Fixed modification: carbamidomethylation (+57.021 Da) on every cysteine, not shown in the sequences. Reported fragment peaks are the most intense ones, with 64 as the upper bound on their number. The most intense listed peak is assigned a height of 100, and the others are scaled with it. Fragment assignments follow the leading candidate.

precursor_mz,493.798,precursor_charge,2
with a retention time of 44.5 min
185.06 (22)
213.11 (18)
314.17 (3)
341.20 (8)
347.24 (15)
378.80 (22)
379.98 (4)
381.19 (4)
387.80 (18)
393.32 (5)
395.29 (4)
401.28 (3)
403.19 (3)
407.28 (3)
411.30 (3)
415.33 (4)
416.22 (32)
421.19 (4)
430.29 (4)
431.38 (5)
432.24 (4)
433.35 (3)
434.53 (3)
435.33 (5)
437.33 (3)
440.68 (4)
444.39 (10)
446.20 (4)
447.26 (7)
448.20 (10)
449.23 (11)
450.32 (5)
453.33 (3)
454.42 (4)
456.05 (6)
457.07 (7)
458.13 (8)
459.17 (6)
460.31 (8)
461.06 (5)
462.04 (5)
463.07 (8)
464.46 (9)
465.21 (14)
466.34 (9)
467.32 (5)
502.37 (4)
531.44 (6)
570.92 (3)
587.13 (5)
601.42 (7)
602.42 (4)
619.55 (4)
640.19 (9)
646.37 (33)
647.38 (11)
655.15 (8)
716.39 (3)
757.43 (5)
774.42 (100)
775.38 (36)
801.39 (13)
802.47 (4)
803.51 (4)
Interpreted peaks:
- 185.06: a2
- 213.11: b2
- 341.20: b3
- 347.24: y3
- 378.80: y7-H2O++
- 387.80: y7++
- 444.39: y8++
- 460.31: y4
- 531.44: y5
- 646.37: y6
- 647.38: y6 iso1
- 757.43: y7-NH3
- 774.42: y7
- 775.38: y7 iso1
Peptide matches:
1. VIQDALSLK - 99%
PTMs: none | Molecular formula: C44H79N11O14 | Cleavages seen: 6 of 8 | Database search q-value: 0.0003 | Organism: Trypanosoma cruzi | Neutral mass: 985.581 Da | Residues the ladder does not order: S7-K9

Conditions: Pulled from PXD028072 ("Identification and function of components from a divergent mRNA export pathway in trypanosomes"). Taxonomy: Trypanosoma cruzi Dm28c. Experimental condition: strain: Dm28c; genotype: wild type. The digest was prepared with trypsin. Instrument of acquisition: LTQ Orbitrap XL ETD. Fragments were measured at unit resolution, so match them within 0.5 m/z.